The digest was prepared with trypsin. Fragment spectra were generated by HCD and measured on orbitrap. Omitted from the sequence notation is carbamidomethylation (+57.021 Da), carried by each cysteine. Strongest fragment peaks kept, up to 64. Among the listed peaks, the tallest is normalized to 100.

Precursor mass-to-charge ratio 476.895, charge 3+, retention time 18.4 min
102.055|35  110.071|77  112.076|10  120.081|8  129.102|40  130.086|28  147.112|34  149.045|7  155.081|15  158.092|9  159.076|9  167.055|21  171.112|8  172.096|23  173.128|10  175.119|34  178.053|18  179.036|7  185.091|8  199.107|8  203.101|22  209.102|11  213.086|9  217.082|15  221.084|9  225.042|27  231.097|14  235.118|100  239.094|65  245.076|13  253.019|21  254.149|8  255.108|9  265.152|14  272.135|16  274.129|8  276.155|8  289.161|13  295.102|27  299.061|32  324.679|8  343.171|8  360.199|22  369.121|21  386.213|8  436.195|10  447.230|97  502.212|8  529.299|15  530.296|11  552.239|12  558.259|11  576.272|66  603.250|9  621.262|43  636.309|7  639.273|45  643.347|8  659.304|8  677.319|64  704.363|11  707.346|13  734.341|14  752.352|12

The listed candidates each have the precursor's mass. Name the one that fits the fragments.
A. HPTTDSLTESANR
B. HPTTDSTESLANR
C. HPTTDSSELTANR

Option A: HPTTDSLTESANR. The counts of b and y ions that match are 10 for A, 6 for B and 6 for C.

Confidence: 99%
Fragment matches:
ion	m/z
imm(E)	102.055
imm(H)	110.071
y1-NH3	158.092
internal-SA	159.076
internal-PT-CO	171.112
y1	175.119
internal-TT-H2O	185.091
internal-PT	199.107
internal-TT	203.101
internal-TE-H2O	213.086
internal-TD	217.082
internal-TE	231.097
b2	235.118
y2-NH3	272.135
y2	289.161
y3-NH3	343.171
y3	360.199
y4	447.230
internal-PTTDS	502.212
b5	552.239
y5-H2O	558.259
y5	576.272
b6-H2O	621.262
b6	639.273
y6-H2O	659.304
y6	677.319
b7-H2O	734.341
b7	752.352